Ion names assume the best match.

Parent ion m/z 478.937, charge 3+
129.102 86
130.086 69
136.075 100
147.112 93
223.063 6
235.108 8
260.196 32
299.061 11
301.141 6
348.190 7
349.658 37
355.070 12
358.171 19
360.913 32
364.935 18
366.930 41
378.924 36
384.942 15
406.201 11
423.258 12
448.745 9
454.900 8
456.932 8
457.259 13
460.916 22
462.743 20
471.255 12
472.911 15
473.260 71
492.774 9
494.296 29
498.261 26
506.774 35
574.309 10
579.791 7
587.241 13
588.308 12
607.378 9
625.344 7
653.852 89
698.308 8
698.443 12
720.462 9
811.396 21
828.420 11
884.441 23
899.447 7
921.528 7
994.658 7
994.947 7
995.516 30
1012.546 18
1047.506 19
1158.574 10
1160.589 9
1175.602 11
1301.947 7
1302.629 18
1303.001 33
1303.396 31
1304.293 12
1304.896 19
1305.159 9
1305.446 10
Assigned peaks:
| m/z | ion |
|---|---|
| 147.112 | y1 +K |
| 260.196 | y2 +L |
| 423.258 | y3 +Y |
| 494.296 | y4 +A |
| 607.378 | y5 +I |
| 720.462 | y6 +L |
| 625.344 | y10(2+) |
| 653.852 | y11(2+) +G |
| 358.171 | b6(2+) |
| 828.420 | b7 +L |
| 471.255 | b8(2+) +I |
| 1012.546 | b9 +A |
| 506.774 | b9(2+) |
| 1175.602 | b10 +Y |
| 588.308 | b10(2+) |
| 129.102 | y1-H2O |
| 130.086 | y1-NH3 |
| 698.308 | b6-NH3 |
| 349.658 | b6-NH3(2+) |
| 811.396 | b7-NH3 |
| 406.201 | b7-NH3(2+) |
| 462.743 | b8-NH3(2+) |
| 995.516 | b9-NH3 |
| 498.261 | b9-NH3(2+) |
| 1158.574 | b10-NH3 |
| 579.791 | b10-NH3(2+) |
| 473.260 | prec-NH3(3+) |
| 235.108 | AY internal |
| 348.190 | IAY internal |
| 136.075 | imm Y |
Putative IDs: {"KGEREDLIAYLK": "firm, 99%"}
Mods: none | Formula: C64H107N17O20 | Calculated mass: 1433.7878 Da | Intensity explained: 64% | Backbone bonds with an ion: 8 of 11 | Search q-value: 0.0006 | Measured neutral mass: 1433.789 Da | Residues whose order the peaks leave open: E3-D6

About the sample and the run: The sample was obtained from Homo sapiens. Conditions of this sample: strain: HEK293T; material: cells; extract: GST-linear TUBE pulldown, in-gel tryptic digest. The proteins were cleaved with trypsin. Setup: Q Exactive, HCD.